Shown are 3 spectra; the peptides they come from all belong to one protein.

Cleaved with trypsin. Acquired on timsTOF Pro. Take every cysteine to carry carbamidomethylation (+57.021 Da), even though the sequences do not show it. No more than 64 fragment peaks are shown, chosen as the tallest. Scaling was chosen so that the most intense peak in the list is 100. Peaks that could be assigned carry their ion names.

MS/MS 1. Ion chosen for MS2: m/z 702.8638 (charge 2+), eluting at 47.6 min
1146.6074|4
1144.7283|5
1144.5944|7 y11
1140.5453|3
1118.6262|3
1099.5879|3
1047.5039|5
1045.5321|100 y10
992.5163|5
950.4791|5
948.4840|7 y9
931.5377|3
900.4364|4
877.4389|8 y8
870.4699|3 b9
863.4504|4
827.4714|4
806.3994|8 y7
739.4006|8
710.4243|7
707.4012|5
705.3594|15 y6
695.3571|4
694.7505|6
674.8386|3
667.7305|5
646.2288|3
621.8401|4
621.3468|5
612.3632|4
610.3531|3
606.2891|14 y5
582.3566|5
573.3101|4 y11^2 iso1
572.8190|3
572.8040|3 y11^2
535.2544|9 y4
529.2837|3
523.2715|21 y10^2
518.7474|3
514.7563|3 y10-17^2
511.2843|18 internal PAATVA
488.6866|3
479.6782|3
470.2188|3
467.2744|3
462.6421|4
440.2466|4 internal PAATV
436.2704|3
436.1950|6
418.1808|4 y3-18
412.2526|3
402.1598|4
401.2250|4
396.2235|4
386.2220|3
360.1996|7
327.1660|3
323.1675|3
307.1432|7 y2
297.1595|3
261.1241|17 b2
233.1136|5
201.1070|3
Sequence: YPVPAATVAVECK
Chance of being right: 99%

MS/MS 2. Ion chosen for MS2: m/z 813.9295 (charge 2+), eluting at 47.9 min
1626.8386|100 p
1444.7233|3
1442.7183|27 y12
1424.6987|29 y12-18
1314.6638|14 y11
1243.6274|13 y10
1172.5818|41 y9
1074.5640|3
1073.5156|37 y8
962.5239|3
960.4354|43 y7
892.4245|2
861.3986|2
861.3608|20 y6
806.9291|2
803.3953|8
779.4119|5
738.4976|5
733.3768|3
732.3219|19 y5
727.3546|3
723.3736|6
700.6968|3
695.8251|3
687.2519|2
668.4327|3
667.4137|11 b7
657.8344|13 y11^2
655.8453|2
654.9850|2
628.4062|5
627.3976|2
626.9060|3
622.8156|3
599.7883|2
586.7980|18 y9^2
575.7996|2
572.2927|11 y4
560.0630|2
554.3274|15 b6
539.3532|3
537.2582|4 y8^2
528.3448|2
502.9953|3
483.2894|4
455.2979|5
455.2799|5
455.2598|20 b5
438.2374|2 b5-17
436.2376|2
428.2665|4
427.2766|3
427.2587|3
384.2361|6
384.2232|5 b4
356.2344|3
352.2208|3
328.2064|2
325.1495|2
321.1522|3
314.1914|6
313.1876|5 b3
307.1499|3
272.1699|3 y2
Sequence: AIQAAVIVECHYPR
Chance of being right: 99%

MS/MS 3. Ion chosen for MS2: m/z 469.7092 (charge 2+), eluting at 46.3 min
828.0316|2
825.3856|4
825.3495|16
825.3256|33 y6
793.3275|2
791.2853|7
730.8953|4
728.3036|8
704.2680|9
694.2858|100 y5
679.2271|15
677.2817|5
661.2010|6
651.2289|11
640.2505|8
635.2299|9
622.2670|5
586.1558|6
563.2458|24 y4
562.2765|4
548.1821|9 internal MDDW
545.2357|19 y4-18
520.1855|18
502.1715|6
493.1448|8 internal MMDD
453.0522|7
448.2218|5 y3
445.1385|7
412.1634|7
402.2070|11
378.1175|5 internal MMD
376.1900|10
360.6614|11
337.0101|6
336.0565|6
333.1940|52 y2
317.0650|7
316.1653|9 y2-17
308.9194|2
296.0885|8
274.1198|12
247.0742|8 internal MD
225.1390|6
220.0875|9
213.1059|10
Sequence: LMMDDWK
Chance of being right: 99%

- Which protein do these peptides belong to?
  Zona pellucida sperm-binding protein 3 (A0A8C9XXY7, Sander lucioperca).

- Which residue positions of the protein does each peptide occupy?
  YPVPAATVAVECK (74-86), AIQAAVIVECHYPR (168-181), LMMDDWK (213-219).

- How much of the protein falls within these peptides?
  7% coverage, from 34 of 474 residues.